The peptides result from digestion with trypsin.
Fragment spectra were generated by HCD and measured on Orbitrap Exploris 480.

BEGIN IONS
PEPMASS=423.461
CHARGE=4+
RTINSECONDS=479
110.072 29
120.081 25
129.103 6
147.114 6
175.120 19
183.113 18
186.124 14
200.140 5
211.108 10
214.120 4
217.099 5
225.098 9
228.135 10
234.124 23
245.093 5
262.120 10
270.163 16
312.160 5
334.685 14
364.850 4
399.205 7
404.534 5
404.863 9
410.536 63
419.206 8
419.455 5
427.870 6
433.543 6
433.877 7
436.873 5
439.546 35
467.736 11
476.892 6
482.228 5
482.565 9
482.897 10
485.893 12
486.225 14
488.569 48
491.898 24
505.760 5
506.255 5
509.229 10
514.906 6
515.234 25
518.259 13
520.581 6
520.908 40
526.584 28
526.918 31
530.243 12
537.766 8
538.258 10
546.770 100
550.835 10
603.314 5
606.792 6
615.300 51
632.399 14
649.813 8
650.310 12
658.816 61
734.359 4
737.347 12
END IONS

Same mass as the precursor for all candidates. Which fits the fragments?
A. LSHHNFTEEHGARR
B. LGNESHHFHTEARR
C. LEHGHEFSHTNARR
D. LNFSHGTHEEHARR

D = LNFSHGTHEEHARR. Matching b and y ions: 3 for A, 3 for B, 2 for C and 16 for D.

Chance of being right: 0.99
Annotated peaks: 175.12 is y1, 270.16 is y4++, 334.69 is y5++, 399.21 is y6++, 467.74 is y7++, 312.16 is y7+++, 518.26 is y8++, 546.77 is y9++, 364.85 is y9+++, 615.30 is y10++, 410.54 is y10+++, 658.82 is y11++, 439.55 is y11+++, 488.57 is y12+++, 526.58 is y13+++, 228.14 is b2, 537.77 is y9-H2O++, 538.26 is y9-NH3++, 606.79 is y10-NH3++, 649.81 is y11-H2O++, 211.11 is b2-NH3, 200.14 is a2, 419.21 is prec-NH3++++, 225.10 is internal SH, 234.12 is internal NF-CO, 262.12 is internal NF, 110.07 is imm(H), 120.08 is imm(F), 419.46 is prec-NH3++++ isotope, 526.92 is y13+++ isotope, 650.31 is y11-H2O++ isotope